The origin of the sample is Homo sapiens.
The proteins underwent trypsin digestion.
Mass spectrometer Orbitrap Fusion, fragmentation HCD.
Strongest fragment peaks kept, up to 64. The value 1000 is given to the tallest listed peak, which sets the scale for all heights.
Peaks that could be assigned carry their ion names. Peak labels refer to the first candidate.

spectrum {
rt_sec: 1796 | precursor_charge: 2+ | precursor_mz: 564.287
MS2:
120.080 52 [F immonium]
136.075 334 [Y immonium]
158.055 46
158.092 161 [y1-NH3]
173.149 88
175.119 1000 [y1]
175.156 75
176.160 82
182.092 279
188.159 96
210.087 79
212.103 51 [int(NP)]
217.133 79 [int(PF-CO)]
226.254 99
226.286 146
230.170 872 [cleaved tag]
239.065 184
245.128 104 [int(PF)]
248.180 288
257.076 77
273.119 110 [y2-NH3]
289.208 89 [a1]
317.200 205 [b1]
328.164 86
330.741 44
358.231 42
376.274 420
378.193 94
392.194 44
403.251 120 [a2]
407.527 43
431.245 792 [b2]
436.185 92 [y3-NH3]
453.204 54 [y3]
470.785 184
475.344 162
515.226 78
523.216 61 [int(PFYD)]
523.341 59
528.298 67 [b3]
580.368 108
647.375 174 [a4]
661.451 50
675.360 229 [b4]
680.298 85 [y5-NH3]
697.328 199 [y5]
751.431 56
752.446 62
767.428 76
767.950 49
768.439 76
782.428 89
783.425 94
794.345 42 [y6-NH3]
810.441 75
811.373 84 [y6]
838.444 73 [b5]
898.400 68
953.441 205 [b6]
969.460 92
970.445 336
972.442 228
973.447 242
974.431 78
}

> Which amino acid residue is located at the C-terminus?
R = arginine.

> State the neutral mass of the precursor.
Evaluating 2 × (m/z − 1.00728) gives 1126.559 Da.

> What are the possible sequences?
[TMT6plex]-SNPFYDR
Conf.: secure

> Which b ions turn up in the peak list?
b1, b2, b3, b4, b5 and b6.

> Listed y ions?
y1, y3, y5 and y6.

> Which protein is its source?
Mediator of RNA polymerase II transcription subunit 6 (MED6, O75586), residues 37 to 43.

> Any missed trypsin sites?
None.